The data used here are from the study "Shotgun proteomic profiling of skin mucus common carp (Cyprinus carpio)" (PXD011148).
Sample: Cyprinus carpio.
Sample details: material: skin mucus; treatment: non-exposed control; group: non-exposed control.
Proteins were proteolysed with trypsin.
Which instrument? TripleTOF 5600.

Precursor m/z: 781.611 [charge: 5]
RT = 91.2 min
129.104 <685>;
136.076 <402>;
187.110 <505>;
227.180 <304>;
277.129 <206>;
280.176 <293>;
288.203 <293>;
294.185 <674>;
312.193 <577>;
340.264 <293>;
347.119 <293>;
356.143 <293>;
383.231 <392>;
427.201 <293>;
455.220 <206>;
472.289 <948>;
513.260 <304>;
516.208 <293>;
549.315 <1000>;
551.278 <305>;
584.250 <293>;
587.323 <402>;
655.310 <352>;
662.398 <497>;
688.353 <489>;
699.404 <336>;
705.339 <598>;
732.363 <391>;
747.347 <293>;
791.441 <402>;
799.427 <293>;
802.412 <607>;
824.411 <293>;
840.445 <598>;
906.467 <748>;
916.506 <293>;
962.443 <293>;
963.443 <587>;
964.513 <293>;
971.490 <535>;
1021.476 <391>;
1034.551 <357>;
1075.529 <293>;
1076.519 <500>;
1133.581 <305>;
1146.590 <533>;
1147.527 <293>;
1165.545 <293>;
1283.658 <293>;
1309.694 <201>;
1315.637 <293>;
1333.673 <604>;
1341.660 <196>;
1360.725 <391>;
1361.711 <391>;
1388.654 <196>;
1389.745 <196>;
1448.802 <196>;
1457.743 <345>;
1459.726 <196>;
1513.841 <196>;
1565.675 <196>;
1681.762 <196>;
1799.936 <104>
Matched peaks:
- y4, 472.289
- y7, 802.412
- y6, 688.353
- imm(Y), 136.076
- y5, 587.323
- y12, 1360.725
- y13, 1457.743
- b2, 227.180
- y2, 288.203
- b3, 340.264
- y8, 962.443
- y9, 1075.529
- b16, 1799.936
First choice: LLIVTDPRADHQPLTEASYVNIPTIALC[Carbamidomethyl]NTDSPLR
How sure: 90%
Modifications: carbamidomethylation on C28; Cleavages seen: 12 of 34; Neutral mass: 3903.019 Da; Order taken from the database: V4-E16, A17-I22, T24-A26, S32-P33, L34-R35